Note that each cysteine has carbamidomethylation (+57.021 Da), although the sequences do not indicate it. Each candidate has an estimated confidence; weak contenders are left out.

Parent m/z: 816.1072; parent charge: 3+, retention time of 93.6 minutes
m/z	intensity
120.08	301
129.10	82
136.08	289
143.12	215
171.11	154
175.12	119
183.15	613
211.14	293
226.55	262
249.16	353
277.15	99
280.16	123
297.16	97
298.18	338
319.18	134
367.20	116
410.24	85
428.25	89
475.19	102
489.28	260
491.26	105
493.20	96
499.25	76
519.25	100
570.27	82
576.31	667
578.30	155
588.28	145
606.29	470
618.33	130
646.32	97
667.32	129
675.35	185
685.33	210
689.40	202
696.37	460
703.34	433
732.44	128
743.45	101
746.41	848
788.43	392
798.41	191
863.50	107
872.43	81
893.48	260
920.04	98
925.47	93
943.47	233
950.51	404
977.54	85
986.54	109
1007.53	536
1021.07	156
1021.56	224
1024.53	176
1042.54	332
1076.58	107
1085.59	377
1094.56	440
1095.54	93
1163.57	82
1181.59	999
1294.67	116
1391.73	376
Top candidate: YIESDLFDATRVHVLNVVLSR
Assignment confidence: 0.90
Intensity explained: 19%
Cleavages seen: 7 of 20
From protein: Cobalamin binding protein (Ferpe_1994, H9UEU9)
Order not fixed by the main ion series: Y1-I2, F7-D8, A9-S20
Assigned peaks:
* 120.08 = imm. F
* 136.08 = imm. Y
* 175.12 = y1
* 249.16 = a2
* 277.15 = b2
* 703.34 = b6-H2O
* 732.44 = y13²⁺
* 863.50 = y15²⁺
* 920.04 = y16²⁺
* 977.54 = y17²⁺
* 1021.07 = y18²⁺
* 1021.56 = y18²⁺ iso1
* 1076.58 = y19-H2O²⁺
* 1085.59 = y19²⁺

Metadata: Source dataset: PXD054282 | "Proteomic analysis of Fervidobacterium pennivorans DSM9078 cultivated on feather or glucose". The biological material was derived from Fervidobacterium pennivorans DSM 9078. Conditions of this sample: strain: DSM 9078; genome: CP003260. Enzyme: trypsin. Instrument = Orbitrap Exploris 480.